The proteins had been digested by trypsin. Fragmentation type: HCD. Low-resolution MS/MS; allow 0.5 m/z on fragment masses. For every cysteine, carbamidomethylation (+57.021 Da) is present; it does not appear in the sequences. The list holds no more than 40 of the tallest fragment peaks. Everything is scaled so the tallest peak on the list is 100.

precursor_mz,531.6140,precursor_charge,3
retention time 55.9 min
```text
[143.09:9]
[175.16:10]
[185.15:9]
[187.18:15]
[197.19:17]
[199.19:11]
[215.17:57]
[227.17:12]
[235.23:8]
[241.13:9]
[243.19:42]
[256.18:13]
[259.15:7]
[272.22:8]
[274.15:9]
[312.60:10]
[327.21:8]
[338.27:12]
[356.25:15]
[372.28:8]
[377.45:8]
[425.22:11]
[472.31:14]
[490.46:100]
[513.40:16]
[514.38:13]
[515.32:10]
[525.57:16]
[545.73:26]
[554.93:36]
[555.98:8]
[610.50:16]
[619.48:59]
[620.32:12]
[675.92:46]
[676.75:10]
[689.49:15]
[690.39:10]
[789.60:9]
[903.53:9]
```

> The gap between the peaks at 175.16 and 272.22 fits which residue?
The spacing of 97.06 matches proline (P), whose residue mass is 97.05.

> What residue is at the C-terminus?
R (arginine).

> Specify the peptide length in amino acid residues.
13 residues.

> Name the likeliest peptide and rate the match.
{"ELLEEPEEVPRPR": "99%"}

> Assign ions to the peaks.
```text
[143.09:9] unknown
[175.16:10] y1
[185.15:9] unknown
[187.18:15] unknown
[197.19:17] unknown
[199.19:11] unknown
[215.17:57] a2
[227.17:12] unknown
[235.23:8] unknown
[241.13:9] unknown
[243.19:42] b2
[256.18:13] unknown
[259.15:7] unknown
[272.22:8] y2
[274.15:9] unknown
[312.60:10] unknown
[327.21:8] unknown
[338.27:12] b3-18
[356.25:15] b3 or b6^2+
[372.28:8] unknown
[377.45:8] y6^2+
[425.22:11] unknown
[472.31:14] unknown
[490.46:100] y8^2+
[513.40:16] unknown
[514.38:13] unknown
[515.32:10] unknown
[525.57:16] unknown
[545.73:26] unknown
[554.93:36] y9^2+
[555.98:8] unknown
[610.50:16] y10-18^2+
[619.48:59] y10^2+
[620.32:12] unknown
[675.92:46] y11^2+
[676.75:10] unknown
[689.49:15] unknown
[690.39:10] unknown
[789.60:9] unknown
[903.53:9] unknown
```